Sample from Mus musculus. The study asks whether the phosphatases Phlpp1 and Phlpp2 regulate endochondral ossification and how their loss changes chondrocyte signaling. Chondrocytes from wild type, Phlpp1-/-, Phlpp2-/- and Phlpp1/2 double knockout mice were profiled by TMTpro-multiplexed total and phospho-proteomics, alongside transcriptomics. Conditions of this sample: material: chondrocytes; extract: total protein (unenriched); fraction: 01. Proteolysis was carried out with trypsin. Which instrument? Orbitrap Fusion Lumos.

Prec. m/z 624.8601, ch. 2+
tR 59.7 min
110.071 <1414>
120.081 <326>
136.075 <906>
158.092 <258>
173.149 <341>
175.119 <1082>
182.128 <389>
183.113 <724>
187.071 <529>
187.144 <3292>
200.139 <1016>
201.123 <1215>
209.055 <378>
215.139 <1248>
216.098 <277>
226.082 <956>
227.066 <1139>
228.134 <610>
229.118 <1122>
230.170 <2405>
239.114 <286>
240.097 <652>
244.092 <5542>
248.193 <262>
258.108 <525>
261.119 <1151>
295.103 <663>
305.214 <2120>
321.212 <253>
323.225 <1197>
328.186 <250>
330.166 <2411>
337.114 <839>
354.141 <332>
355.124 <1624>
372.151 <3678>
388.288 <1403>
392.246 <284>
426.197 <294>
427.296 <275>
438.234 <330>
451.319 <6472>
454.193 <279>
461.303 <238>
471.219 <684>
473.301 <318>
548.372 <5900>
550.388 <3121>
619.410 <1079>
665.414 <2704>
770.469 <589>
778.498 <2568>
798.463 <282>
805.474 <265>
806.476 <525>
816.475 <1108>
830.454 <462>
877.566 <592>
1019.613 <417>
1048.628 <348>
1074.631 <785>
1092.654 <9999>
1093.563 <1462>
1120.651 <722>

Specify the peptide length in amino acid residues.
A total of 8 residues.

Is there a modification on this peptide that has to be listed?
Yes, it is modified: a TMTpro tag on K8.

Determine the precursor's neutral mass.
Neutral mass: 1247.706 Da; formula: (m/z − 1.00728) × 2.

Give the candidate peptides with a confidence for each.
DQQVLDVK[TMTpro] - near certain, 99%

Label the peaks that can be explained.
451.32: y(1); 550.39: y(2); 665.41: y(3); 778.50: y(4); 877.57: y(5); 244.09: b(2); 372.15: b(3); 471.22: b(4); 226.08: b(2)-18; 227.07: b(2)-17; 354.14: b(3)-18; 355.12: b(3)-17; 454.19: b(4)-17; 216.10: a(2); 328.19: internal-VLD; 305.21: tag ion

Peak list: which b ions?
b2, b3 and b4.

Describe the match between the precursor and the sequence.
Taking 624.8596 as the calculated m/z, the error equals +0.8 ppm.

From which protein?
SUMO-activating enzyme subunit 2 (Uba2, Q9Z1F9), residues 307 to 314.